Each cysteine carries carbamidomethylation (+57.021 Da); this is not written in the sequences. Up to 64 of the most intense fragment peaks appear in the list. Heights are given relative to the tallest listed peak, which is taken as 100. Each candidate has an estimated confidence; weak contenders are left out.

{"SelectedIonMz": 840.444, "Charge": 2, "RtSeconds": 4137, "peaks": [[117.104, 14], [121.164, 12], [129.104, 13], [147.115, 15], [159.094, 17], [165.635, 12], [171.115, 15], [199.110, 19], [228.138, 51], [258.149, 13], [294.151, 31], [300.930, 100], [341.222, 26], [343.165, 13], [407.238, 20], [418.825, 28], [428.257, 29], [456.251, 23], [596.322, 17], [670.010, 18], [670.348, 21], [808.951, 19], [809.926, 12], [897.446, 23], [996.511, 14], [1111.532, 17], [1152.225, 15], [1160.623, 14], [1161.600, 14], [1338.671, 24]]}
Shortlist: {"TPSGILDVFDDIIM(ox)K": "firm, 99%"}
Mods: oxidation on M14
Elemental formula: C75H122N16O25S
Protein match: Heat-inducible transcription repressor HrcA (hrcA, A0A5F0N0W3)
Position in protein: 211-225
Protein's organism: Carnobacterium divergens
Order taken from the database: T1-P2, S3-G4, F9-I12
Ions assigned:
y1 147.115
y2 294.151
y3 407.238
y7 897.446
y8 996.511
y9 1111.532
b2 199.110
b4 343.165
b5 456.251
y1-H2O 129.104
a2 171.115
a3 258.149
a5 428.257

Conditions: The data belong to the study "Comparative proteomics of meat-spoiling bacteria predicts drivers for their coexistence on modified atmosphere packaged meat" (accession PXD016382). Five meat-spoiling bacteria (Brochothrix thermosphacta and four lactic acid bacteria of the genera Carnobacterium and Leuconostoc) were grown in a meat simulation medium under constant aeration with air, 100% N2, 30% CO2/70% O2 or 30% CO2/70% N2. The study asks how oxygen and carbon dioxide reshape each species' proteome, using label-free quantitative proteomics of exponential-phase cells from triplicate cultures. Sample details: material: bacterial cells; medium: meat simulation medium; time: exponential growth phase. The digesting enzyme was trypsin. Recorded with HCD fragmentation (instrument: Q Exactive HF-X).